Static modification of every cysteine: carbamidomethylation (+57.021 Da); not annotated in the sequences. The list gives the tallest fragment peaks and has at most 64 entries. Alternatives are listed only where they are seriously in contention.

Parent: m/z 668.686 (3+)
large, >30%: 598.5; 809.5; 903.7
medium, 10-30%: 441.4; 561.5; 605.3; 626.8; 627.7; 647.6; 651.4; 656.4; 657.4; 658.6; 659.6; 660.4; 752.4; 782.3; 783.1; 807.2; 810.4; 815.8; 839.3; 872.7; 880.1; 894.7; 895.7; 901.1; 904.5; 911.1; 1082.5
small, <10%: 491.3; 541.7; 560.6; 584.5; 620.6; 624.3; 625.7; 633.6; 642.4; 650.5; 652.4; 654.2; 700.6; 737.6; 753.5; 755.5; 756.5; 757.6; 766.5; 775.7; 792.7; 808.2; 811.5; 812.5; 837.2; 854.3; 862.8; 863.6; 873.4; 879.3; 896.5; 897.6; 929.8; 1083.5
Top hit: VVELPKTEEGLGFNVMGGK
Posterior probability: 0.99
Alternative assignments: none found
Formula: C89H146N22O28S
Monoisotopic mass: 2003.0398 Da
Explained intensity: 47%
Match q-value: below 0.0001
Observed mass: 2003.036 Da
Assigned peaks: 441.4 = b4, 491.3 = y5, 598.5 = b11++, 605.3 = y6, 626.8 = b12++, 700.6 = b13++, 752.4 = y7, 753.5 = y7 isotope, 757.6 = b14++, 807.2 = b15++, 809.5 = y8, 810.4 = y8 isotope, 839.3 = y16++, 872.7 = b16++, 901.1 = b17++, 903.7 = y17++, 929.8 = b18++, 1082.5 = b10, 1083.5 = b10 isotope

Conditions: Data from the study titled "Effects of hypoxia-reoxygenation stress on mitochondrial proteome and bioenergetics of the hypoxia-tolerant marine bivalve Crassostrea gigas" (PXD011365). The sample was sourced from Magallana gigas. Sample conditions: material: gill mitochondria; extract: phosphoprotein-enriched mitochondrial proteins. Digestion: trypsin. Fragment masses are of low resolution, good to about 0.5 m/z.